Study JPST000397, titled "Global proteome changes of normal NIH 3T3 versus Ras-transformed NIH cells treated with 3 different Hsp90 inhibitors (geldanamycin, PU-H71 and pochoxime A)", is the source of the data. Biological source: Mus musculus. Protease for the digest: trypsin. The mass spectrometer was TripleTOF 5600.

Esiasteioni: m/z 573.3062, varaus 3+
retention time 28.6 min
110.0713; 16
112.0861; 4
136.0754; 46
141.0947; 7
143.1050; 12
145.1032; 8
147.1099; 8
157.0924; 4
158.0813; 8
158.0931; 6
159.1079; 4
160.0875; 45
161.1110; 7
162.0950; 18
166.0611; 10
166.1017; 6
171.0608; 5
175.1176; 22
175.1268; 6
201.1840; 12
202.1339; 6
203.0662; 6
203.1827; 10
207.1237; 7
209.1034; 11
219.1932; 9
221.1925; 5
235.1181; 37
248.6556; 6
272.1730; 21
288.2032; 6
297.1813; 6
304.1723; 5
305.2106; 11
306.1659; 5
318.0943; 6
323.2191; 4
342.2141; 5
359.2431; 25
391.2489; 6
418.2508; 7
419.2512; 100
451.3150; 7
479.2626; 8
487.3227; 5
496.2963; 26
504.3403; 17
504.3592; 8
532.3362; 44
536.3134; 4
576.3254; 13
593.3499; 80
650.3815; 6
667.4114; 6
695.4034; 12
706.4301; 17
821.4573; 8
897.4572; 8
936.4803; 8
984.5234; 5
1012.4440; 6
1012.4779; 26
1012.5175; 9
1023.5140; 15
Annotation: 419.2512 b1, 593.3499 y5, 136.0754 imm Y, 532.3362 b2, 235.1181 internal PH, 1012.4779 b6, 496.2963 y4, 359.2431 y3, 175.1176 y1, 706.4301 y6, 504.3403 a2, 110.0713 imm H, 1023.5140 y9, 576.3254 y5-NH3, 695.4034 b3, 305.2106 cleaved tag, 209.1034 internal HA, 897.4572 b5, 821.4573 y7, 479.2626 y4-NH3, 936.4803 y8, 207.1237 internal PH-CO, 203.0662 internal SD, 297.1813 y5²⁺, 667.4114 a3, 158.0931 y1-NH3, 248.6556 y4²⁺, 288.2032 y2, 342.2141 y3-NH3, 112.0861 imm R-NH3
Assignment: [iTRAQ8plex]-NLYSDDIPHALR, confident
Mods: an iTRAQ 8-plex tag on the N-terminus
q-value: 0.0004
Protein: Eukaryotic translation initiation factor 3 subunit E (Eif3e, P60229)
Precursor neutral mass: 1716.897 Da